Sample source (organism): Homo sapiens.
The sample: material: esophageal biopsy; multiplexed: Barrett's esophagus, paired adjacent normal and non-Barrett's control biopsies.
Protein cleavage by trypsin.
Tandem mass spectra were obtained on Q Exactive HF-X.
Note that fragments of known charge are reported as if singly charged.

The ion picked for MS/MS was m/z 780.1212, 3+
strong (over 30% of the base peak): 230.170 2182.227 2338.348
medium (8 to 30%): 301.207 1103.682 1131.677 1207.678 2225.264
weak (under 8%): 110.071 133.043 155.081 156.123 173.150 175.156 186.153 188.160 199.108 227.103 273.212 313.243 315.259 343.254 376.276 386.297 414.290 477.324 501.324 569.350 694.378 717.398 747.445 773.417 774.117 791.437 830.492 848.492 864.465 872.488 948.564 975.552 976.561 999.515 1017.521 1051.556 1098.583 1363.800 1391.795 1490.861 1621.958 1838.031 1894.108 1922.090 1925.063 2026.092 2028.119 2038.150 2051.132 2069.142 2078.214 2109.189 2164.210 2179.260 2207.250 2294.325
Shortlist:
* [+229.1629]-ALSSEGK[+229.1629]PYVTK[+229.1629]EEL (very high)
Modifications: a TMT 6/10/11-plex tag on the N-terminus, a TMT 6/10/11-plex tag on K7 and a TMT 6/10/11-plex tag on K12; Elemental formula: C97[13C]12H179N20[15N]3O32; Monoisotopic mass: 2337.3400 Da; Mass error: +0.8 ppm; Share of listed intensity explained: 58%; Bond coverage: 10 of 14; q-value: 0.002; Order taken from the database: S4-E5, G6-K7, P8-Y9, K12-E13
What each peak is:
tag ion 230.170
a1 273.212
b1 301.207
a2 386.297
b2 414.290
b3 501.324
b5 717.398
y4 747.445
precursor-H2O^3 774.117
y5 848.492
a7 1103.682
b7 1131.677
y8 1207.678
a9 1363.800
b9 1391.795
b10 1490.861
y10 1621.958
y12 1838.031
y13 1925.063
y14 2038.150
b13 2078.214
a14 2179.260
b14 2207.250
precursor 2338.348